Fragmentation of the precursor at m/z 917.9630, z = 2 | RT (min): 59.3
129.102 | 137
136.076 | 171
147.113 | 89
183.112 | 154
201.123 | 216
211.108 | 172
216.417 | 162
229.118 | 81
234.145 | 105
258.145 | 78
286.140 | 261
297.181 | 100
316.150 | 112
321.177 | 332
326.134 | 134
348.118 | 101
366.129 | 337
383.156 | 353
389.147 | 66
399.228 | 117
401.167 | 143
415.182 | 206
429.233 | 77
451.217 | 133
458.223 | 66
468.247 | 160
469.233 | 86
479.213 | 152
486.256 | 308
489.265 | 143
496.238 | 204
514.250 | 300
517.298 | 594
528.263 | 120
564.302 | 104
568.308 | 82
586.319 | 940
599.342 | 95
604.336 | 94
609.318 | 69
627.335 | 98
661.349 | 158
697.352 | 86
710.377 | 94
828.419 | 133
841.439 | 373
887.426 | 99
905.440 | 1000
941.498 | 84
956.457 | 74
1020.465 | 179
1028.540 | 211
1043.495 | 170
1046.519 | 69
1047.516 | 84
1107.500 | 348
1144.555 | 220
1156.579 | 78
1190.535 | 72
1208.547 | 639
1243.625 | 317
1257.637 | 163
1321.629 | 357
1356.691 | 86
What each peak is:
y1	147.113
y2	234.145
y3	321.177
y5	489.265
y6	586.319
y8	828.419
y9	941.498
y10	1028.540
y12	1243.625
b3	366.129
b4	479.213
y1-H2O	129.102
y6-H2O	568.308
y7-NH3	697.352
b3-H2O	348.118
a4	451.217
int SDL	316.150
int SDLL	429.233
imm. Y	136.076
Candidates:
  YSDLLSQSLNQPPASSK, 99%
Modified residues: none
Matched intensity: 30%
Backbone bonds with an ion: 11 of 16
Observed mass: 1833.911 Da
Residues whose order the peaks leave open: Y1-D3, S6-Q7, N10-Q11, P13-A14
Likely also present: EVDGLLTSDPM[Oxidation]GSPVSSK [z=2] - b2 229.118, b4 401.167, b5 514.250, y5 517.298, b6 627.335, y7 661.349, y9 905.440, y10 1020.465, y11 1107.500, y12 1208.547, y13 1321.629

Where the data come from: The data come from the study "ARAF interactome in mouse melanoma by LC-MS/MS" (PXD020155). Source organism: Mus musculus. The study asks which proteins bind ARAF in NRAS-mutated mouse melanoma cells. Endogenous ARAF was immunoprecipitated from ARAF-only cells (BRAF and CRAF double knockout, 5 replicates) and from control cells with shRNA knockdown of ARAF (4 replicates). The immune complexes were compared by label-free quantitative LC-MS/MS. Protein digestion was performed with trypsin. Spectra were acquired by HCD fragmentation; the instrument was Q Exactive HF-X.